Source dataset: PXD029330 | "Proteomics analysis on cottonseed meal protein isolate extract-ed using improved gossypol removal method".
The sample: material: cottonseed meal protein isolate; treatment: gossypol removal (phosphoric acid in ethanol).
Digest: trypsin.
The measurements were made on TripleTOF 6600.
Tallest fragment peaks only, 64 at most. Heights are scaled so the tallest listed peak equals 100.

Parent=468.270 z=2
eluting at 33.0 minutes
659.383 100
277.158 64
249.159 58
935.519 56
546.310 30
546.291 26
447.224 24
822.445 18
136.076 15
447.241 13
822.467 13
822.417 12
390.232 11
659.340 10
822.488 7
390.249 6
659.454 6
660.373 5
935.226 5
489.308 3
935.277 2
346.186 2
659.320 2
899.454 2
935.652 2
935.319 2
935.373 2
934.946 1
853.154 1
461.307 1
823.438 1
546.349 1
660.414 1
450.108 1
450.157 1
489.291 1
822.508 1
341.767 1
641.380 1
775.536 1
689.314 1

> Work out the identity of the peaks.
immonium Y 136.076; a_2 249.159; b_2 277.158; y_3 346.186; b_3 390.232; y_4 447.224; b_4 489.308; y_5 546.291; y_6-H2O 641.380; y_6 659.383; y_7 822.445

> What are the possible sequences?
IYLVTNGR
Posterior probability: 99%
Other possibilities: n/a

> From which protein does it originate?
Vicilin C72 (P09801), residues 242 to 249; number of other genes with the same peptide: 4.

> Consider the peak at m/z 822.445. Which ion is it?
Ion: y_7. m/z: 822.445. Corresponds to the last 7 residues (YLVTNGR), charge 1+.